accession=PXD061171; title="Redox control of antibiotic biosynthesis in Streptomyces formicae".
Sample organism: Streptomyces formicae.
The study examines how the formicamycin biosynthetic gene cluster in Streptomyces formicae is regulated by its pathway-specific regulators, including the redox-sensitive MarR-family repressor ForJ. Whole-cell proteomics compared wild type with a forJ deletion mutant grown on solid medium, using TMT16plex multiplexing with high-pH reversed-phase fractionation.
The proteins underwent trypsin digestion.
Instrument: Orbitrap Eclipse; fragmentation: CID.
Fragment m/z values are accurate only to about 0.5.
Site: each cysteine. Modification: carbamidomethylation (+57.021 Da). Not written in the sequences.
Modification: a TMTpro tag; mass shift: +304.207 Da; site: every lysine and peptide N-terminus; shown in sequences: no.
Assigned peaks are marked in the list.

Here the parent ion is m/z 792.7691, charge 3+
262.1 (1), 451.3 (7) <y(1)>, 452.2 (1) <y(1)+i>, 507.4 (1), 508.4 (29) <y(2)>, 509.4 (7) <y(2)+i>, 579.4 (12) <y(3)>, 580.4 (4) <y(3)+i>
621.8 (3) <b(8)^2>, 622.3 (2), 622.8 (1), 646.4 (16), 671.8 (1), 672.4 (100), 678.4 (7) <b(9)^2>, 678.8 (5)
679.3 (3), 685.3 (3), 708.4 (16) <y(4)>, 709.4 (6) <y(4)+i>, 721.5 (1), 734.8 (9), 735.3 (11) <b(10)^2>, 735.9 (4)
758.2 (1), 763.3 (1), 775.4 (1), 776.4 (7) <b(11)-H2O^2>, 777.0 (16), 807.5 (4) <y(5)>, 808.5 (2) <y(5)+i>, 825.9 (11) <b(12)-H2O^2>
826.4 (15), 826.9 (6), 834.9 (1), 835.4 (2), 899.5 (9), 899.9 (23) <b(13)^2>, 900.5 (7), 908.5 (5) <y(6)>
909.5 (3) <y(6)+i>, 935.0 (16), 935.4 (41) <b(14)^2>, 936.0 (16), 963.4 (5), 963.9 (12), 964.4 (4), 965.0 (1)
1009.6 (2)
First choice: EHQEDLADLITVEAGK
Probability correct: 99%
Modified residues: only the fixed ones | Elemental formula: C91[13C]14H172N22[15N]4O35 | Calculated monoisotopic mass: 2375.2829 Da | Share of listed intensity explained: 43% | Bonds covered: 8 of 15 | Taxon: Streptomyces formicae | Precursor neutral mass: 2375.285 Da | Residues the ladder does not order: E1-D8